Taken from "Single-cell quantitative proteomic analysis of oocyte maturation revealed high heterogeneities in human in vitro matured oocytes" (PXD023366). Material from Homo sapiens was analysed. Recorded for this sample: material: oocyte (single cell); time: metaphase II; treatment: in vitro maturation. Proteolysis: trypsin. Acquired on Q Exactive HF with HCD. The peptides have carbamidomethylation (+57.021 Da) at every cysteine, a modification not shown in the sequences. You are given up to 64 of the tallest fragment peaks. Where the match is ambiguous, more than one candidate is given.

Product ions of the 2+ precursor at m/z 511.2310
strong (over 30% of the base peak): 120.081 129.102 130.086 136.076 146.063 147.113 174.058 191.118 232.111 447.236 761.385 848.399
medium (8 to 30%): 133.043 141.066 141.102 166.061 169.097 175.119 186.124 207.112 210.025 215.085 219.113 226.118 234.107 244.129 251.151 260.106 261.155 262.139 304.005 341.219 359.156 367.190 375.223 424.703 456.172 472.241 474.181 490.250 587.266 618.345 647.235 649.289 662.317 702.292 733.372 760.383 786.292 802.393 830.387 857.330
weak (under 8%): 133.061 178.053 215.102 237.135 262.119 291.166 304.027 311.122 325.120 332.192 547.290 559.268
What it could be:
1. (+42.01)-MDDKDIDK | 99%
Modifications: acetylation on the N-terminus; Chemical formula: C41H68N10O18S; Share of listed intensity explained: 43%; Precursor neutral mass: 1020.447 Da
Marked peaks: 129.102 [y1-H2O], 130.086 [y1-NH3], 146.063 [a1], 147.113 [y1], 174.058 [b1], 244.129 [y2-H2O], 262.139 [y2], 359.156 [int. DDK], 367.190 [y6 2+], 375.223 [y3], 424.703 [y7 2+], 472.241 [y4-H2O], 474.181 [int. DDKD], 490.250 [y4], 618.345 [y5], 647.235 [b5], 733.372 [y6], 830.387 [y7-H2O], 848.399 [y7], 857.330 [b7-H2O]